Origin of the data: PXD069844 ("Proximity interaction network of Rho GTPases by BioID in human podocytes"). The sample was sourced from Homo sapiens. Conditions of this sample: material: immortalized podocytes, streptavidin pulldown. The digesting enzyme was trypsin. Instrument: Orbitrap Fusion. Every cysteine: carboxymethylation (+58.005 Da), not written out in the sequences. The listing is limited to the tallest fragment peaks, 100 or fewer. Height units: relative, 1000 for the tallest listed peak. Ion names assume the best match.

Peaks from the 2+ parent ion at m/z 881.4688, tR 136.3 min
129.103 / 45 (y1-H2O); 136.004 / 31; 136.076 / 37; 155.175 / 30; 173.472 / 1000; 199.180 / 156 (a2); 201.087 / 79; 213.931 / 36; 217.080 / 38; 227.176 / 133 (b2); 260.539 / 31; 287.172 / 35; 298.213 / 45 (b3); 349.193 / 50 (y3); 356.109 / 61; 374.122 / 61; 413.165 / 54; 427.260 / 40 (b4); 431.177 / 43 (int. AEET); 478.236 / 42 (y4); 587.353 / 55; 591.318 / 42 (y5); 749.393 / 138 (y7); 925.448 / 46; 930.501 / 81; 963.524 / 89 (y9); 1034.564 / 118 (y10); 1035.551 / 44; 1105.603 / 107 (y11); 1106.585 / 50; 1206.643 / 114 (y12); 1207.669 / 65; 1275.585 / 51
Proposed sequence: LLAEETAATISAIEAMK
Assignment confidence: 99%
PTMs: none
Formula: C76H132N18O27S
Monoisotopic mass: 1760.9230 Da
Intensity explained: 38%
Bonds covered: 11 of 16
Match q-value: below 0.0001
Species: Homo sapiens